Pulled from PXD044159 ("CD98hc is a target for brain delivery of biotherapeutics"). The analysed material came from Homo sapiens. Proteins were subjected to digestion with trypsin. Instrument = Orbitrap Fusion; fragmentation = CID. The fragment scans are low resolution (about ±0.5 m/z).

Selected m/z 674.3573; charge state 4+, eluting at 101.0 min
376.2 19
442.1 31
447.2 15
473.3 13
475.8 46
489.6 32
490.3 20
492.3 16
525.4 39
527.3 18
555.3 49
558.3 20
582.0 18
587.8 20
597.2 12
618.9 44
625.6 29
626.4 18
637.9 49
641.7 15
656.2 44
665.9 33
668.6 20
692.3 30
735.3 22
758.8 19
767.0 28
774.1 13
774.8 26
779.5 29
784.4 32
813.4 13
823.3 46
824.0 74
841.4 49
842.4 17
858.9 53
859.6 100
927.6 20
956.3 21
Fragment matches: y15++ (858.9), y17+++ (637.9), b7+ (841.4), y14++ (823.3), y16+++ (618.9), b9++ (525.4), b8++ (489.6), b6+ (784.4), y6+ (692.3), b11++ or b16+++ (625.6), y13++ (767.0), b19+++ (735.3), y17++ (956.3), b4+ (558.3), y16++ (927.6), b7+ isotope (842.4), y4+ (492.3), a3+ (473.3), a7+ (813.4)
Proposed peptide: [TMT6plex]-GITGPEGHALSRPEELEAEAVFR
Confidence: 99%
Mods: a TMT 6/10/11-plex tag on the N-terminus
Formula: C115[13C]4H189N32[15N]O38
Calculated mass: 2693.3976 Da
Precursor error: +0.9 ppm
Bonds covered: 8 of 22
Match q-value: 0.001
Protein: Dihydropyrimidinase-related protein 1 (CRMP1, Q14194)